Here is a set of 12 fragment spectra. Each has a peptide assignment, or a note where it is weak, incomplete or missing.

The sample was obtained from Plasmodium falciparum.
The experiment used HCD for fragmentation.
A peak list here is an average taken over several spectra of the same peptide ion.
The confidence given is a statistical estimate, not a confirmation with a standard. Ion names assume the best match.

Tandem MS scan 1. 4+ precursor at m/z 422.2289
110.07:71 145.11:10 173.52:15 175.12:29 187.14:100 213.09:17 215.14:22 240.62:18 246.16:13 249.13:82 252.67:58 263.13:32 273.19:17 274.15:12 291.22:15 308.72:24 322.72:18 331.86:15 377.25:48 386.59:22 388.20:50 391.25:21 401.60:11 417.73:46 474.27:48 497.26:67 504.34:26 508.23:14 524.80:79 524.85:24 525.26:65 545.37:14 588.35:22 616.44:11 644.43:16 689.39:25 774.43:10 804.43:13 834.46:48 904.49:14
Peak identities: 175.12 [y1 +R], 504.34 [y3 +K[iTRAQ4plex]G], 252.67 [y3^2], 834.46 [y6 +TND], 417.73 [y6^2], 474.27 [y7^2 +I], 524.80 [y8^2 +T], 145.11 [tag ion]
Best candidate: [iTRAQ4plex]-S[Phospho]RGITITNDK[iTRAQ4plex]GR [more likely than not, 80%] or [iTRAQ4plex]-SRGIT[Phospho]ITNDK[iTRAQ4plex]GR [less likely, 5%]
Localization is not certain.

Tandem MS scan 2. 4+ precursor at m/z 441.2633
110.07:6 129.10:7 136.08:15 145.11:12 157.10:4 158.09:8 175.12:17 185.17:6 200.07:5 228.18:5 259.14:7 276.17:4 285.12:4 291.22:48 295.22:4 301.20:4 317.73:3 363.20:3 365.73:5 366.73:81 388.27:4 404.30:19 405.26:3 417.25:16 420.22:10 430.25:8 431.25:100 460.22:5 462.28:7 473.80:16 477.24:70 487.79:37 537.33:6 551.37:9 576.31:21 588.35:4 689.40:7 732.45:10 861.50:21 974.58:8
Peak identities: 175.12 [y1 +R], 276.17 [y2 +T], 363.20 [y3 +S], 420.22 [y4 +G], 477.24 [y5 +G], 576.31 [y6 +V], 689.40 [y7 +L], 732.45 [b4], 366.73 [b4^2], 861.50 [b5 +E], 431.25 [b5^2], 974.58 [b6 +I], 487.79 [b6^2], 537.33 [b7^2 +V], 158.09 [y1-17], 259.14 [y2-17], 460.22 [y5-17], 129.10 [int. VG-28], 157.10 [int. VG], 145.11 [tag ion]
Best candidate: [iTRAQ4plex]-SK[iTRAQ4plex]IDEIVLVGGSTR [almost certain, 99%]
Bonds covered: 10 of 13

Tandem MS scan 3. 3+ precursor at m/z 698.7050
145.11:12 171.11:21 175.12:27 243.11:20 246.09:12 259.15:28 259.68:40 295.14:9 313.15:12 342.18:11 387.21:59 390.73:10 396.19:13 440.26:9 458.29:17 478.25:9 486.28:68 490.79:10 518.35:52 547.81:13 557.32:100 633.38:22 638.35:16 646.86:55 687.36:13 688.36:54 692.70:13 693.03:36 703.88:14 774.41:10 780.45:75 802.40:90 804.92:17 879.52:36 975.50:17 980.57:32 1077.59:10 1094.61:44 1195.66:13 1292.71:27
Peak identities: 175.12 [y1 +R], 518.35 [y3 +AK[iTRAQ4plex]], 259.68 [y3^2], 633.38 [y4 +D], 780.45 [y5 +F], 390.73 [y5^2], 879.52 [y6 +V], 440.26 [y6^2], 980.57 [y7 +T], 490.79 [y7^2], 1094.61 [y8 +N], 547.81 [y8^2], 1195.66 [y9 +T], 1292.71 [y10 +P], 646.86 [y10^2], 703.88 [y11^2 +N], 804.92 [y13^2 +AM], 259.15 [b1 +[iTRAQ4plex]-N], 387.21 [b2 +Q], 486.28 [b3 +V], 557.32 [b4 +A], 688.36 [b5 +M], 802.40 [b6 +N], 1077.59 [y8-17], 638.35 [y10-17^2], 458.29 [a3], 774.41 [a6], 692.70 [precursor-18^3], 693.03 [precursor-17^3], 171.11 [int. VA], 246.09 [int. MN], 295.14 [int. NPT-18], 313.15 [int. NPT], 145.11 [tag ion]
Best candidate: [iTRAQ4plex]-NQVAMNPTNTVFDAK[iTRAQ4plex]R [almost certain, 99%]
Bonds covered: 14 of 15

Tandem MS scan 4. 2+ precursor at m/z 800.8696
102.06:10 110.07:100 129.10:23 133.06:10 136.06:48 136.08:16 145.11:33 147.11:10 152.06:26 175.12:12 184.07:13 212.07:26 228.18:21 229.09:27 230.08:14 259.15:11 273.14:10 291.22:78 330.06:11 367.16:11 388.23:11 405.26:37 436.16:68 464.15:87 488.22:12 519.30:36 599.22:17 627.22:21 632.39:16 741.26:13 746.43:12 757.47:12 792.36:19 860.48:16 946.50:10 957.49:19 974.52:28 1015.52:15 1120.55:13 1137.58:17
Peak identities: 291.22 [y1 +K[iTRAQ4plex]], 632.39 [y4 +NNI], 746.43 [y5 +N], 860.48 [y6 +N], 974.52 [y7 +N], 957.49 [y7-17], 792.36 [precursor-17^2], 145.11 [tag ion]
Best candidate: [iTRAQ4plex]-SS[Phospho]NNNNNNNIK[iTRAQ4plex] [about even, 60%] or [iTRAQ4plex]-S[Phospho]SNNNNNNNIK[iTRAQ4plex] [less likely, 35%]
Localization is not certain.

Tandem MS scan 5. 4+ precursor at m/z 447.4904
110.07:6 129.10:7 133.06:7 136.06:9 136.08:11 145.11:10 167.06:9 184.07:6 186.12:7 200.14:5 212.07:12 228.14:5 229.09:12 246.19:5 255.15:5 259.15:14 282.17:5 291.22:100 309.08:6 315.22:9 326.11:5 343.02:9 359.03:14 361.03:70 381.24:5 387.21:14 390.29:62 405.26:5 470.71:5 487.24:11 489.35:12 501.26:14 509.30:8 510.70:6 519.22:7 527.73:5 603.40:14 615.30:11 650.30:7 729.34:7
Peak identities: 291.22 [y1 +K[iTRAQ4plex]], 390.29 [y2 +V], 489.35 [y3 +V], 603.40 [y4 +N], 259.15 [b1 +[iTRAQ4plex]-N], 387.21 [b2 +Q], 501.26 [b3 +N], 615.30 [b4 +N], 729.34 [b5 +N], 200.14 [int. NI-28], 228.14 [int. NI], 229.09 [int. NN], 145.11 [tag ion]
Best candidate: [iTRAQ4plex]-NQNNNNNNINVVK[iTRAQ4plex] [almost certain, 99%]
Bonds covered: 9 of 12

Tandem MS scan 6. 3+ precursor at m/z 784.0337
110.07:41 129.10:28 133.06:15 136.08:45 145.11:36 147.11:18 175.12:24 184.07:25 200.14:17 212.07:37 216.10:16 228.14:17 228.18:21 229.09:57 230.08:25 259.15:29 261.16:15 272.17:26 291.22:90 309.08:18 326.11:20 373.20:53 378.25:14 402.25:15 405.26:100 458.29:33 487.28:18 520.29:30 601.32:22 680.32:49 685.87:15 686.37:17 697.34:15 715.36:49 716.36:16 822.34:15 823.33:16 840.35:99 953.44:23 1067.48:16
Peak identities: 291.22 [y1 +K[iTRAQ4plex]], 405.26 [y2 +N], 520.29 [y3 +D], 680.32 [y4 +C[Carbamidomethyl]], 840.35 [y5 +C[Carbamidomethyl]], 953.44 [y6 +I], 1067.48 [y7 +N], 259.15 [b1 +[iTRAQ4plex]-N], 373.20 [b2 +N], 822.34 [y5-18], 823.33 [y5-17], 697.34 [b5-17], 458.29 [a3], 200.14 [int. NI-28], 228.14 [int. NI], 229.09 [int. NN], 230.08 [int. DN], 145.11 [tag ion]
Best candidate: [iTRAQ4plex]-NNINNINNNNNIC[Carbamidomethyl]C[Carbamidomethyl]DNK[iTRAQ4plex] [almost certain, 99%]
Bonds covered: 9 of 16

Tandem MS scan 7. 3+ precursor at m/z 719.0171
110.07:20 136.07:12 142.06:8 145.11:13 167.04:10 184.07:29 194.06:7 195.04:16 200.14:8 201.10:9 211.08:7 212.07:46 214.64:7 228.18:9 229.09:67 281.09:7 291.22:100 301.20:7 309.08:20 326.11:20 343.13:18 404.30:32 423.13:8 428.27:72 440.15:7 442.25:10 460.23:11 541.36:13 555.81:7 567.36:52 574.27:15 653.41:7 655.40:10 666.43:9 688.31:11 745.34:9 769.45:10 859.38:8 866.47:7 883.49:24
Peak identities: 291.22 [y1 +K[iTRAQ4plex]], 404.30 [y2 +I], 567.36 [y3 +Y], 666.43 [y4 +V], 460.23 [b3 +[iTRAQ4plex]-SNN], 574.27 [b4 +N], 688.31 [b5 +N], 745.34 [b6 +G], 859.38 [b7 +N], 343.13 [int. NNN], 136.07 [imm Y], 145.11 [tag ion]
Best candidate: [iTRAQ4plex]-SNNNNGNNNSSNNVYIK[iTRAQ4plex] [almost certain, 99%]
Bonds covered: 9 of 16

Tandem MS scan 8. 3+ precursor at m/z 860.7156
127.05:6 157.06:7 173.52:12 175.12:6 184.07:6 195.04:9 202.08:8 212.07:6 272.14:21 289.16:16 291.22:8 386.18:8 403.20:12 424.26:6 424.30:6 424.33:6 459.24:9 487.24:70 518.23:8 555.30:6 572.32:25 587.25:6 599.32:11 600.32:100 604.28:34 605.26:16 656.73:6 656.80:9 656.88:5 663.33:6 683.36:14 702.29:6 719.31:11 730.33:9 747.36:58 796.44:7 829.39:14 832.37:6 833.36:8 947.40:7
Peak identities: 175.12 [y1 +R], 289.16 [y2 +N], 403.20 [y3 +N], 604.28 [y5 +SN], 832.37 [y7 +NN], 487.24 [b3 +[iTRAQ4plex]-NNN], 600.32 [b4 +I], 747.36 [b5 +M[Oxidation]], 272.14 [y2-17], 386.18 [y3-17], 587.25 [y5-17], 683.36 [b5-64], 730.33 [b5-17], 796.44 [b6-64], 459.24 [a3], 572.32 [a4], 184.07 [int. NS-18], 202.08 [int. NS]
Best candidate: [iTRAQ4plex]-NNNIM[Oxidation]INGNSNSNSNNNSNNNR [highly likely, 90%]
Bonds covered: 8 of 21

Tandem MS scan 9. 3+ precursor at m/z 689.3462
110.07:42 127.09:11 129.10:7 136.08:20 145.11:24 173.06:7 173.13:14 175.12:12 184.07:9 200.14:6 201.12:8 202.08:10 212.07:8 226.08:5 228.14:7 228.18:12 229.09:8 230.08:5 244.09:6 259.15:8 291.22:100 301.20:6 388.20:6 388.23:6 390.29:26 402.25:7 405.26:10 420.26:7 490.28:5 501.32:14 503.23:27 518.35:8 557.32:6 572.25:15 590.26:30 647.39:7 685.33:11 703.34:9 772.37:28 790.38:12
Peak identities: 291.22 [y1 +K[iTRAQ4plex]], 390.29 [y2 +V], 518.35 [y3 +Q], 647.39 [y4 +E], 259.15 [b1 +[iTRAQ4plex]-N], 388.20 [b2 +E], 503.23 [b3 +D], 590.26 [b4 +S], 703.34 [b5 +I], 790.38 [b6 +S], 501.32 [y3-17], 572.25 [b4-18], 685.33 [b5-18], 772.37 [b6-18], 173.13 [int. SI-28], 184.07 [int. NS-18], 200.14 [int. IN-28], 201.12 [int. SI], 202.08 [int. NS], 226.08 [int. NE-18], 228.14 [int. IN], 229.09 [int. NN], 244.09 [int. NE], 145.11 [tag ion]
Best candidate: [iTRAQ4plex]-NEDSISINSSNNEQVK[iTRAQ4plex] [almost certain, 99%]
Bonds covered: 10 of 15

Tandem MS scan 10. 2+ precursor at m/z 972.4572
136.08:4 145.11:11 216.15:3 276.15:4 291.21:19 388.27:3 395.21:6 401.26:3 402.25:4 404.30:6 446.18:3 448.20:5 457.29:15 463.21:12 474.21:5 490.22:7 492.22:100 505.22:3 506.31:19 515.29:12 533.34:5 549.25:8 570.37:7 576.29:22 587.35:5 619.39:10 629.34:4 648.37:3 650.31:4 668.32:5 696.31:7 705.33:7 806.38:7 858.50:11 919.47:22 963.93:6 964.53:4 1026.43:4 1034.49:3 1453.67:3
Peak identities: 463.21 [y3 +C[Carbamidomethyl]QR], 576.29 [y4 +I], 705.33 [y5 +E], 806.38 [y6 +T], 919.47 [y7 +L], 1034.49 [y8 +D], 1453.67 [y13], 276.15 [b1 +[iTRAQ4plex]-M], 446.18 [y3-17], 474.21 [b3-17], 963.93 [precursor-17^2], 145.11 [tag ion]
Best candidate: [iTRAQ4plex]-MTNGFSGADLTEIC[Carbamidomethyl]QR [almost certain, 99%]
Bonds covered: 8 of 15

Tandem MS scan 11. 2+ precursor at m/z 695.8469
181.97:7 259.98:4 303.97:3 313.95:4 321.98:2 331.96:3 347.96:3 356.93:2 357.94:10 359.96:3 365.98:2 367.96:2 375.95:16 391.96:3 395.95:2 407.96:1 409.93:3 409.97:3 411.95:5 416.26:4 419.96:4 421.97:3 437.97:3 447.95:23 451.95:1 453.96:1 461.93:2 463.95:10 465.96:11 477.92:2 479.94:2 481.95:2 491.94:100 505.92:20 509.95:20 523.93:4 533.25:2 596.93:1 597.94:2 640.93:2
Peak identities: 416.26 [y3 +LQR], 533.25 [b3 +[iTRAQ4plex]-MQE]
Best candidate: [iTRAQ4plex]-MQEQQADLQR [about even, 60%] or anything else [about even, 40%]

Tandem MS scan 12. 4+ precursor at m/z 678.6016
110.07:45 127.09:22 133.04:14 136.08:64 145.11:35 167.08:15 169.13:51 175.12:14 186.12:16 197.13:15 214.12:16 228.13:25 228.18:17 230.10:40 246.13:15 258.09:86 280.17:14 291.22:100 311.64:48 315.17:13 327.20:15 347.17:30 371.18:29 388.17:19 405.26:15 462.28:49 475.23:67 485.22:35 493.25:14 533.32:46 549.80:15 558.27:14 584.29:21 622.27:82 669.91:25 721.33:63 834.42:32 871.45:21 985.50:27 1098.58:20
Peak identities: 291.22 [y1 +K[iTRAQ4plex]], 405.26 [y2 +N], 462.28 [y3 +G], 533.32 [y4 +A], 871.45 [y8], 985.50 [y9 +N], 493.25 [y9^2], 1098.58 [y10 +I], 549.80 [y10^2], 347.17 [b2 +[iTRAQ4plex]-SD], 475.23 [b3 +Q], 622.27 [b4 +M[Oxidation]], 721.33 [b5 +V], 834.42 [b6 +L], 558.27 [b4-64], 169.13 [int. PV-28], 186.12 [int. NV-28], 197.13 [int. PV], 214.12 [int. NV], 228.13 [int. LN], 230.10 [int. PC[Carbamidomethyl]-28], 258.09 [int. PC[Carbamidomethyl]], 327.20 [int. LNV], 371.18 [int. PC[Carbamidomethyl]L], 388.17 [int. C[Carbamidomethyl]LN], 485.22 [int. PC[Carbamidomethyl]LN], 584.29 [int. PC[Carbamidomethyl]LNV], 110.07 [imm H], 133.04 [imm C(cam)], 145.11 [tag ion]
Best candidate: [iTRAQ4plex]-SDQM[Oxidation]VLPVPC[Carbamidomethyl]LNVINGGSHAGNK[iTRAQ4plex] [almost certain, 99%]
Bonds covered: 12 of 22
Protein match: Enolase (ENO, Q8IJN7)
Location: 148-170